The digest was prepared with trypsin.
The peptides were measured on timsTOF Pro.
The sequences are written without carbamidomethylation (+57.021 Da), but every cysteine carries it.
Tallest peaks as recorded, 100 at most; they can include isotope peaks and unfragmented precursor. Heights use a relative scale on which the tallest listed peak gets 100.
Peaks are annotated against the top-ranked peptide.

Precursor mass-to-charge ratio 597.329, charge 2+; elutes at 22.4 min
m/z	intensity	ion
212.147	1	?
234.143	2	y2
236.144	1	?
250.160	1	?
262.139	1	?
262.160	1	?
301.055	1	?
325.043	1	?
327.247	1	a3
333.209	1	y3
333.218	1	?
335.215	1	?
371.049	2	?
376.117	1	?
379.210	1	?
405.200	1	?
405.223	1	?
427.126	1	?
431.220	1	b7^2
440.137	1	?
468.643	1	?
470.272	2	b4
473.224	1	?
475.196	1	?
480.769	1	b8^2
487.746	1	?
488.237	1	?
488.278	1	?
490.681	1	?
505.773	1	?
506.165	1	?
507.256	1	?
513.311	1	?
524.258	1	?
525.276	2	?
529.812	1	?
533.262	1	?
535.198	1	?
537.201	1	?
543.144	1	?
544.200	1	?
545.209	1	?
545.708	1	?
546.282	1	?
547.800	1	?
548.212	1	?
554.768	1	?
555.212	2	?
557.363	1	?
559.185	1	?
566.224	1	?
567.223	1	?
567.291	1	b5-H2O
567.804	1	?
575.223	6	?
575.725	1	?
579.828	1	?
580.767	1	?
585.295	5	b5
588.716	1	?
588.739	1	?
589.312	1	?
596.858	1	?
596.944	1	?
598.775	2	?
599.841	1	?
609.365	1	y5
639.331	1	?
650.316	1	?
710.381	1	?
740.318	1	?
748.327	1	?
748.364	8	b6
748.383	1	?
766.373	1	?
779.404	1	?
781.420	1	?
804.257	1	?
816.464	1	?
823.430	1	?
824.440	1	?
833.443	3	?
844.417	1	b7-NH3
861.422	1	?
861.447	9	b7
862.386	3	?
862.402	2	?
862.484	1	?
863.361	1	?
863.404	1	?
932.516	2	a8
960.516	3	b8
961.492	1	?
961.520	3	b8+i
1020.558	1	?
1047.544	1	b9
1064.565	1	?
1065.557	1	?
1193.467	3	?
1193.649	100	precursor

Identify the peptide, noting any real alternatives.
RVVDDYIVSK
Confidence: very strong
Lower-ranked matches: none

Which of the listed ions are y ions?
y2, y3 and y5.

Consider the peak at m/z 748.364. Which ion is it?
The ion at m/z 748.364 is b6, corresponding to the first 6 residues (RVVDDY), charge 1+.

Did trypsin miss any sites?
The sequence shows 1: after R1.

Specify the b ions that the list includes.
b4, b5, b6, b7, b8 and b9.